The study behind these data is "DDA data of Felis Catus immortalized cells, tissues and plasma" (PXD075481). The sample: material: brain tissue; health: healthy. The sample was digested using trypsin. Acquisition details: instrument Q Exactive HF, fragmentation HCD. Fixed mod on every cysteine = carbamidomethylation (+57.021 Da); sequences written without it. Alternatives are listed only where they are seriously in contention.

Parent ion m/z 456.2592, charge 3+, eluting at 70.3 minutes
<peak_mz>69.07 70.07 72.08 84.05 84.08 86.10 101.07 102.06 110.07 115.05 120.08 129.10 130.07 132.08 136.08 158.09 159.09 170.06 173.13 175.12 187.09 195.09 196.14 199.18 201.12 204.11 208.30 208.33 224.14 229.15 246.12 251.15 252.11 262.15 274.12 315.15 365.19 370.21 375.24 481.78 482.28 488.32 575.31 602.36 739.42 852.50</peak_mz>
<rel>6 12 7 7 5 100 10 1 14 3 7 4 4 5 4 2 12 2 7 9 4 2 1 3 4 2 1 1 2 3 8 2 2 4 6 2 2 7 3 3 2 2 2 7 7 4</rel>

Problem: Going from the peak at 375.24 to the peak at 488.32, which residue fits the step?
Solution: The gap is 113.08, which matches leucine or isoleucine (L/I), residue mass 113.08.

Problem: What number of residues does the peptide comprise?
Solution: A total of 11 residues.

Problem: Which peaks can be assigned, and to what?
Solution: [(86.10, "immonium L/I"), (110.07, "immonium H"), (159.09, "immonium W"), (101.07, "immonium Q"), (175.12, "y1"), (246.12, "internal-SW-CO"), (602.36, "y5"), (739.42, "y6"), (84.05, "immonium Q-NH3"), (173.13, "a2"), (370.21, "y6++"), (274.12, "internal-SW"), (201.12, "b2"), (852.50, "y7"), (262.15, "y2"), (375.24, "y3"), (481.78, "y8-H2O++"), (252.11, "internal-HN"), (575.31, "y9-NH3++"), (488.32, "y4"), (482.28, "y8-NH3++"), (158.09, "y1-NH3"), (251.15, "internal-LH"), (365.19, "internal-LHN"), (315.15, "internal-WQ")]

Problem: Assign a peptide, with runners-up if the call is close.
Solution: ISWQLHNLISR - confident

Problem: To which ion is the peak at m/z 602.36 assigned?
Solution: It is y5 at m/z 602.36: the last 5 residues (NLISR), charge 1+.

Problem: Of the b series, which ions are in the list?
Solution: b2.